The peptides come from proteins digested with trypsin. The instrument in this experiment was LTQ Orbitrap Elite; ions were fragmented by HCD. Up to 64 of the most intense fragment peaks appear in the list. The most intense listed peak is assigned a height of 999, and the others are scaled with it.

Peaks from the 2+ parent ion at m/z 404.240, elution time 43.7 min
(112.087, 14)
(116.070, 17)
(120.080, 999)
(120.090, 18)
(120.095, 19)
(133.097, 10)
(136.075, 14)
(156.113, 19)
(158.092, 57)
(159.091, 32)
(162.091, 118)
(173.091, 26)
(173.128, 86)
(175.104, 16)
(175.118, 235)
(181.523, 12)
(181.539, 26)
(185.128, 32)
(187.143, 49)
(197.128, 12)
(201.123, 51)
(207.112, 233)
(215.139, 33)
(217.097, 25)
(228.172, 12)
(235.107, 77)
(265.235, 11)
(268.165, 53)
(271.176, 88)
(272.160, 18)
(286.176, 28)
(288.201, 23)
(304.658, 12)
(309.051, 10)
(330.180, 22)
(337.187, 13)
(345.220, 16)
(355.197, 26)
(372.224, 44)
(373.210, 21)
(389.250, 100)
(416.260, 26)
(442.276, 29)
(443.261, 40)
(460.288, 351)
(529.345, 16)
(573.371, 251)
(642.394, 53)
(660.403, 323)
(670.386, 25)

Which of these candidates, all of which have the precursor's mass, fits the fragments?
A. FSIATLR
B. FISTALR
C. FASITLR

It is A, FSIATLR.

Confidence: 0.99
Annotation: {"y1": 175.118, "y2": 288.201, "y3": 389.250, "y4": 460.288, "y5": 573.371, "y6": 660.403, "b2": 235.107, "y1-NH3": 158.092, "y2-NH3": 271.176, "y3-NH3": 372.224, "y4-H2O": 442.276, "y4-NH3": 443.261, "y6-H2O": 642.394, "b2-H2O": 217.097, "b3-H2O": 330.180, "a2": 207.112, "int AT": 173.091, "int SI-CO": 173.128, "int IA": 185.128, "int TL-CO": 187.143, "int TL-H2O": 197.128, "int SI": 201.123, "int TL": 215.139, "int IAT-H2O": 268.165, "int SIA": 272.160, "int IAT": 286.176, "int SIAT": 373.210, "immonium R-NH3": 112.087, "immonium F": 120.080}